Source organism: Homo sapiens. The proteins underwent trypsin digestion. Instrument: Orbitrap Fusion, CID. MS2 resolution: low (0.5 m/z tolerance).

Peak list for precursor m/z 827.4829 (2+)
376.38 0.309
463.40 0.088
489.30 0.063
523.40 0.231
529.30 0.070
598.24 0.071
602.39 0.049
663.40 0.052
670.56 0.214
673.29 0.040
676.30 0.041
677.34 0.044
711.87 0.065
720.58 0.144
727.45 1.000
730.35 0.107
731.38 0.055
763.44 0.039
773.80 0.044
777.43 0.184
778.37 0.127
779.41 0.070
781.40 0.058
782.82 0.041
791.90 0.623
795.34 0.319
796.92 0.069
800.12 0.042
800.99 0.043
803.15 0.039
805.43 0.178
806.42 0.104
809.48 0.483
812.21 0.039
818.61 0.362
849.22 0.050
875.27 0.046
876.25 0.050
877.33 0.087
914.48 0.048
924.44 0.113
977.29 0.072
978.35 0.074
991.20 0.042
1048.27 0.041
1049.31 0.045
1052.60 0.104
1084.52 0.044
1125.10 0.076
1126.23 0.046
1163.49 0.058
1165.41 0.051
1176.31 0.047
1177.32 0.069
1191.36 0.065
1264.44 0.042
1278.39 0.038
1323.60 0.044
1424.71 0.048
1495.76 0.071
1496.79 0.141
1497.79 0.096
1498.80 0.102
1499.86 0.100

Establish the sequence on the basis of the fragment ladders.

The 2+ precursor ion, m/z 827.4829, has neutral mass 1652.951 Da.

Start at 19.018 (water plus a proton) and follow the y series from the C-terminus:
y1 376.38: +357.36 = K(+229.16)
y2 463.40: +87.02 = S
y4 663.40: +200.00 = a gap consistent with A + E, or L/I + S, or T + V
y5 777.43: +114.03 = N
y6 924.44: +147.01 = F
y7 1052.60: +128.16 = Q
y 1323.60: +271.00 = a gap consistent with D + R
From the last y ion to the intact peptide (MH+): 330.36 = T with the terminal +229.16

Take a proton (1.007) as the start and read the b series from the N-terminus:
b 489.30: +488.29 = a gap consistent with C(+57.02) + V, or M + Q, after taking off the terminal +229.16
b 602.39: +113.09 = L/I
b 730.35: +127.96 = Q
b 877.33: +146.98 = F

The complement of y 1323.60 lies 157.93 from b 489.30: a gap consistent with A + S, or G + T

The steps fix [TMT6plex]-T{157.93}LQFN{200.00}SK[TMT6plex], where a mass stands for residues that they leave open. I and L are not distinguished.

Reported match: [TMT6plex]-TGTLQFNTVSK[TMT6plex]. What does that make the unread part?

The gap of 157.93 is GT, calculated 158.069.
The gap of 200.00 is TV, calculated 200.116.
Total: 1652.950 Da calculated, 1652.951 Da from the precursor.

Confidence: near certain, 99%
Peak identities:
| m/z | ion |
|---|---|
| 376.38 | y1 |
| 463.40 | y2 |
| 489.30 | b3 |
| 602.39 | b4 |
| 663.40 | y4 |
| 730.35 | b5 |
| 731.38 | b5 iso1 |
| 777.43 | y5 |
| 818.61 | parent-H2O^2 |
| 877.33 | b6 |
| 924.44 | y6 |
| 1052.60 | y7 |
| 1323.60 | y10 |